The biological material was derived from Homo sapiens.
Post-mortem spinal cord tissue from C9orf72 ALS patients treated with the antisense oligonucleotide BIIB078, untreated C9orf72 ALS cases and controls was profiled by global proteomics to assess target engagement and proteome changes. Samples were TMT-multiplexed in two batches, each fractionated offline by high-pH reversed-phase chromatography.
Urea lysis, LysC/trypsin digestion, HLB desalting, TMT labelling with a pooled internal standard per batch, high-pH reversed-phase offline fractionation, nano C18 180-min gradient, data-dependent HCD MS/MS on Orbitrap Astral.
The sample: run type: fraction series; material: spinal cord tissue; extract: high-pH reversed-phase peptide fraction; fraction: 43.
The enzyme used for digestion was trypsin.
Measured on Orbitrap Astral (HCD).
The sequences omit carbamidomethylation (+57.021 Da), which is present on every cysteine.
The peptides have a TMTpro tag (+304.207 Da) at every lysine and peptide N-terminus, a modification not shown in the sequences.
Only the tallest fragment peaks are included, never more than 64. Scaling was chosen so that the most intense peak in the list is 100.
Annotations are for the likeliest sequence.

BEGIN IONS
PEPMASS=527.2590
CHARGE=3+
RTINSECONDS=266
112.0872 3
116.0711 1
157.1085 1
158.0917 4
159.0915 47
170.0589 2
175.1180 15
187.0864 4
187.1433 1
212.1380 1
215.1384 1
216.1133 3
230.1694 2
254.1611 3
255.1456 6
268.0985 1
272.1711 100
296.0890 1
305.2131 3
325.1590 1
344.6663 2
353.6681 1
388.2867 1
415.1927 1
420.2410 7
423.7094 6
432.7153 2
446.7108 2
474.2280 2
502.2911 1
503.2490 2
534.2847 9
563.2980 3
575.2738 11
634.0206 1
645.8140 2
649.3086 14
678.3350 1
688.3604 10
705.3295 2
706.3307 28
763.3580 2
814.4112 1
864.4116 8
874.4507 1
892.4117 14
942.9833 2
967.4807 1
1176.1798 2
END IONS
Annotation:
175.12 → y1 +R
272.17 → y2 +P
474.23 → y4 +SD
575.27 → y5 +T
688.36 → y6 +L
874.45 → y7 +W
420.24 → b1 +D
534.28 → b2 +N
649.31 → b3 +D
706.33 → b4 +G
892.41 → b5 +W
157.11 → y1-18
158.09 → y1-17
254.16 → y2-18
255.15 → y2-17
678.34 → a4
864.41 → a5
187.14 → LT-28 internal
215.14 → LT internal
112.09 → imm. R-17
159.09 → imm. W
305.21 → whole tag
Best match: DNDGWLTSDPR (confidence 99%)
Error: -3.0 ppm
Explained intensity: 86%
Backbone bonds with an ion: 9 of 10
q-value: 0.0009
Source protein: Fibrinogen beta chain (FGB, P02675)
Species: Homo sapiens
Stretches of unproven order: S8-D9